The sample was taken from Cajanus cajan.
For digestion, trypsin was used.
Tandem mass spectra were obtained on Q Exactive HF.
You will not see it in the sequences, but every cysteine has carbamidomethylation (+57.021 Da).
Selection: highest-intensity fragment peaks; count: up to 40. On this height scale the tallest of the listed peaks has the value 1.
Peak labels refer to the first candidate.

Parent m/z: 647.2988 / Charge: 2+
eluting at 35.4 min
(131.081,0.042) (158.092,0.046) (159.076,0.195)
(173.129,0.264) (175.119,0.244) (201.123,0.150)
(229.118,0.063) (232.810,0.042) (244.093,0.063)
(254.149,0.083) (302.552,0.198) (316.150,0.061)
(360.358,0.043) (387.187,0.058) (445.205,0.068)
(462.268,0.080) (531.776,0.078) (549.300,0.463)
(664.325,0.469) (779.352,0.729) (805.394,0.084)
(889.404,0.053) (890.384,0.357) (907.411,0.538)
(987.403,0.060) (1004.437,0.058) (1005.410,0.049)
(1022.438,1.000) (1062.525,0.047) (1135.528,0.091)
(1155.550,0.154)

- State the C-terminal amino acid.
  Residue: arginine (R).

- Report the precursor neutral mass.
  The calculation (m/z − 1.00728) × 2 returns 1292.583 Da.

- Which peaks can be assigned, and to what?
  m/z 175.119: y1 +R
m/z 462.268: y4 +SLS
m/z 549.300: y5 +S
m/z 664.325: y6 +D
m/z 779.352: y7 +D
m/z 907.411: y8 +Q
m/z 1022.438: y9 +D
m/z 1135.528: y10 +L
m/z 159.076: b2 +AS
m/z 387.187: b4 +LD
m/z 158.092: y1-NH3
m/z 889.404: y8-H2O
m/z 890.384: y8-NH3
m/z 445.205: y8-H2O 2+
m/z 1004.437: y9-H2O
m/z 1005.410: y9-NH3
m/z 254.149: b3-H2O
m/z 131.081: a2
m/z 173.129: int SL-CO
m/z 201.123: int SL
m/z 229.118: int LD
m/z 244.093: int DQ
m/z 316.150: int SLD

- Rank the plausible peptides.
  ASLDQDDSSLSR
How sure: 99%

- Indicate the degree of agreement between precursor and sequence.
  Theoretical m/z 647.2995; mass error -1.1 ppm.

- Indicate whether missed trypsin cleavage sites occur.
  There are none.

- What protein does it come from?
  ER membrane protein complex subunit 4 (KK1_004963, A0A151TZC7), residues 37 to 48.

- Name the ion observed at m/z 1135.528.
  At m/z 1135.528 the ion is y10, which denotes the last 10 residues (LDQDDSSLSR), charge 1+.